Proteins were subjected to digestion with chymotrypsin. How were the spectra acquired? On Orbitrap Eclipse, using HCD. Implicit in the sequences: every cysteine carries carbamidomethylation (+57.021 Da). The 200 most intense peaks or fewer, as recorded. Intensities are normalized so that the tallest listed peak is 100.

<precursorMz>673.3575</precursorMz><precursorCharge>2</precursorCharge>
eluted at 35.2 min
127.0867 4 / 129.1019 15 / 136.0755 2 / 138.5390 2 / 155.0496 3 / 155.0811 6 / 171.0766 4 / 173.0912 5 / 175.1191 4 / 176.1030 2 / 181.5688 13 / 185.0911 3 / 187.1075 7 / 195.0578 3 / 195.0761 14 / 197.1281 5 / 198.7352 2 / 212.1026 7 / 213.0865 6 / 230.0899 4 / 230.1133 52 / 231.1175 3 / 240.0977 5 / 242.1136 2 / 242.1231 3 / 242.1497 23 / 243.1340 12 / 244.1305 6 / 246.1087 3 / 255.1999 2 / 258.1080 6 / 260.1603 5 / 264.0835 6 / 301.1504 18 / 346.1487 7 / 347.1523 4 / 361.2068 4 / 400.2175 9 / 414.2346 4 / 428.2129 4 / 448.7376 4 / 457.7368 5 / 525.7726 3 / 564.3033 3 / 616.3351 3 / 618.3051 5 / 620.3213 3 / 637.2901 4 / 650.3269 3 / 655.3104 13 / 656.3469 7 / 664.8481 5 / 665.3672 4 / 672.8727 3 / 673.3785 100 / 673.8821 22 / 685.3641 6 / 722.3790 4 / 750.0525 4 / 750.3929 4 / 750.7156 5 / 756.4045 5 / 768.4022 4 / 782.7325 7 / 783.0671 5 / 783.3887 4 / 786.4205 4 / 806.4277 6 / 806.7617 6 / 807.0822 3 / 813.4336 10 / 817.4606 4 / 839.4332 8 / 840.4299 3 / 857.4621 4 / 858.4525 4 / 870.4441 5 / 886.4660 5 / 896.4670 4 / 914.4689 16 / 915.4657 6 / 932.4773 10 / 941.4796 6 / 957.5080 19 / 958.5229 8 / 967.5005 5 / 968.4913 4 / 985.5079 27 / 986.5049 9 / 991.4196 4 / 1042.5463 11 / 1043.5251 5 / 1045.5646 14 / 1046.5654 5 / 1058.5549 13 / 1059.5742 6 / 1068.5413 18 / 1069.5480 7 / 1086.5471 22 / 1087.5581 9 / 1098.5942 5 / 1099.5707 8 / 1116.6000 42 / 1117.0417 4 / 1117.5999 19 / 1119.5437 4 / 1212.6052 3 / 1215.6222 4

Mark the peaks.
260.1603: y2, 361.2068: y3, 817.4606: y7, 932.4773: y8, 1045.5646: y9, 1116.6000: y10, 230.1133: b2, 301.1504: b3, 414.2346: b4, 685.3641: b6, 914.4689: b8, 457.7368: b8++, 985.5079: b9, 1086.5471: b10, 242.1497: y2-H2O, 243.1340: y2-NH3, 1098.5942: y10-H2O, 1099.5707: y10-NH3, 212.1026: b2-H2O, 213.0865: b2-NH3, 896.4670: b8-H2O, 448.7376: b8-H2O++, 967.5005: b9-H2O, 1068.5413: b10-H2O, 957.5080: a9, 1058.5549: a10, 664.8481: p-NH3++, 155.0811: internal-TA-H2O, 173.0912: internal-TA, 428.2129: internal-QALD, 231.1175: b2 iso1, 915.4657: b8 iso1, 986.5049: b9 iso1, 1046.5654: y9 iso1, 1069.5480: b10-H2O iso1, 1087.5581: b10 iso1, 1117.5999: y10 iso1

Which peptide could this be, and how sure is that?
TQALDRQTATQL
ID confidence: almost certain, 99%

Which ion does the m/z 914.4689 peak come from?
The peak at m/z 914.4689 comes from b8, that is, the first 8 residues (TQALDRQT), charge 1+.

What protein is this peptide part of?
Large ribosomal subunit protein eL8 (RPL7A, P62424), residues 84 to 95.

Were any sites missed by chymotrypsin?
1; cleavage was missed after L4.